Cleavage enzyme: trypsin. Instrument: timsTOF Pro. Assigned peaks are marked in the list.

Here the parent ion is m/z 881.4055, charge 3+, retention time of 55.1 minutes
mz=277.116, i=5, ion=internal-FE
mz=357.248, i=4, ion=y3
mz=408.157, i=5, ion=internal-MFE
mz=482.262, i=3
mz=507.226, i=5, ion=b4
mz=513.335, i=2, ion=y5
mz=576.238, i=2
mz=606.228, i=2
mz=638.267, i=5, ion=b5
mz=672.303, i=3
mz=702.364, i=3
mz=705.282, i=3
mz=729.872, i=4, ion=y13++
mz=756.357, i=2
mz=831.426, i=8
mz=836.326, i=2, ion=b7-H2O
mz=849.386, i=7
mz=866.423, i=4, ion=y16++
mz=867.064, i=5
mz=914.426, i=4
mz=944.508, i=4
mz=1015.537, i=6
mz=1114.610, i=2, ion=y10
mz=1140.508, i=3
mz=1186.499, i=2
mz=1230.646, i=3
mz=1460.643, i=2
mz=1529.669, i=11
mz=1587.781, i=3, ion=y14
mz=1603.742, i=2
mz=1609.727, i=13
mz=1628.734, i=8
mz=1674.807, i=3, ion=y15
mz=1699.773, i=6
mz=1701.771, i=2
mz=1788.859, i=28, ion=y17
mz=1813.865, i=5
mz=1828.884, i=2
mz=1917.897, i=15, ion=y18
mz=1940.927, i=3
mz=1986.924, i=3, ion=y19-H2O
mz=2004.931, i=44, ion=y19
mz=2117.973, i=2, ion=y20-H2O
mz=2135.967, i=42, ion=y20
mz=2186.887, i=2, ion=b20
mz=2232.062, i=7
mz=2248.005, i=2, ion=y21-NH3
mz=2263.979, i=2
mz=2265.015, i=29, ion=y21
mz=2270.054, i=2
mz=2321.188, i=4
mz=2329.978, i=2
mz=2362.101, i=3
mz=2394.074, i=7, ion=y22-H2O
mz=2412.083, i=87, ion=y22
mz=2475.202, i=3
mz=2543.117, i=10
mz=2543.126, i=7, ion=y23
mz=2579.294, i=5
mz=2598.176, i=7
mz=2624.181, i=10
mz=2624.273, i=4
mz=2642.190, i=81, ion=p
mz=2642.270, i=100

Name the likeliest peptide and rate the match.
{"VMFEMSEGGSETQDKTQDEGVPLK": "99%"}